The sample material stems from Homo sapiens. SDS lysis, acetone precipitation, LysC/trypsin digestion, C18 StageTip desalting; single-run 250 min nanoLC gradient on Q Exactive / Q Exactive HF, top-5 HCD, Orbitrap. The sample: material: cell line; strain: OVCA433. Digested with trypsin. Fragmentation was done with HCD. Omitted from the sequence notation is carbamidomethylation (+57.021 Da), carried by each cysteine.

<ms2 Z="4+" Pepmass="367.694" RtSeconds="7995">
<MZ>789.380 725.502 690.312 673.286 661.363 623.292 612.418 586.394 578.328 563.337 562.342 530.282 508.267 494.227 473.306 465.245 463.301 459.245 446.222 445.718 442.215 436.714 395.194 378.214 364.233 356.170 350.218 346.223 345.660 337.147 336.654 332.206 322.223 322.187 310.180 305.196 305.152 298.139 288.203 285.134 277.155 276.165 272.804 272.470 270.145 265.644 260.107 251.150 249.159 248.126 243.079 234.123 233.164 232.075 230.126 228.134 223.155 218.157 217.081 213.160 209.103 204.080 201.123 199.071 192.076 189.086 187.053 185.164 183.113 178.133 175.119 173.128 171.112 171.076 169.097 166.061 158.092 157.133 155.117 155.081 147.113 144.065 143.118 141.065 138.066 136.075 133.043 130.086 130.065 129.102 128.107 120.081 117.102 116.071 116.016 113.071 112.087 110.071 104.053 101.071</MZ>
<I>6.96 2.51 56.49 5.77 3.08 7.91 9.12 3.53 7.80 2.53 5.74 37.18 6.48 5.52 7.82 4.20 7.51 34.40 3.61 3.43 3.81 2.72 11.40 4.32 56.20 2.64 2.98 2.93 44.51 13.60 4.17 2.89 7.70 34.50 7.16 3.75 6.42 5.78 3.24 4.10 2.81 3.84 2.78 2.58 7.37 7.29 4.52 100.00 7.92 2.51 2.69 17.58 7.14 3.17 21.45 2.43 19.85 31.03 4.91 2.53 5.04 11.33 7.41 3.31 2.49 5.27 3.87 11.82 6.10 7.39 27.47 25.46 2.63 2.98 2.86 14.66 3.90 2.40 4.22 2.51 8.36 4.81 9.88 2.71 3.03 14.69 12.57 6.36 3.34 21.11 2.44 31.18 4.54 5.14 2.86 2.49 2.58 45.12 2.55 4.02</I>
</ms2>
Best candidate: LHIVDTVCAHFR
Assignment confidence: confident, 99%
Modifications: only the fixed ones
Formula: C65H102N20O17S
Theoretical neutral mass: 1466.7453 Da
Intensity explained: 69%
Bond coverage: 10 of 11
Protein match: Chloride intracellular channel protein 3 (CLIC3, O95833)
Species: Homo sapiens
Measured neutral mass: 1466.747 Da
Residues whose order the peaks leave open: L1-H2
Peaks accounted for: 110.071 imm(H) | 112.087 imm(R-NH3) | 120.081 imm(F) | 133.043 imm(C(cam)) | 158.092 y(1)-NH3 | 173.128 int TV-CO | 175.119 y(1) | 183.113 int TV-H2O | 185.164 int IV-CO | 189.086 int DT-CO | 199.071 int DT-H2O | 201.123 int TV | 204.080 int CA-CO | 209.103 int AH | 213.160 int IV | 217.081 int DT | 223.155 a(2) | 230.126 y(3)²⁺ | 232.075 int CA | 251.150 b(2) | 260.107 int VC | 265.644 y(4)²⁺ | 285.134 int HF | 322.187 y(2) | 337.147 y(5)-NH3²⁺ | 345.660 y(5)²⁺ | 346.223 b(3)-H2O | 350.218 int HIV | 356.170 int AHF | 364.233 b(3) | 395.194 y(6)²⁺ | 436.714 y(7)-H2O²⁺ | 442.215 y(3)-NH3 | 445.718 y(7)²⁺ | 446.222 y(7)²⁺ 13C | 459.245 y(3) | 463.301 b(4) | 465.245 int HIVD | 494.227 y(8)-H2O²⁺ | 530.282 y(4) | 578.328 b(5) | 661.363 b(6)-H2O | 673.286 y(5)-NH3 | 690.312 y(5) | 789.380 y(6)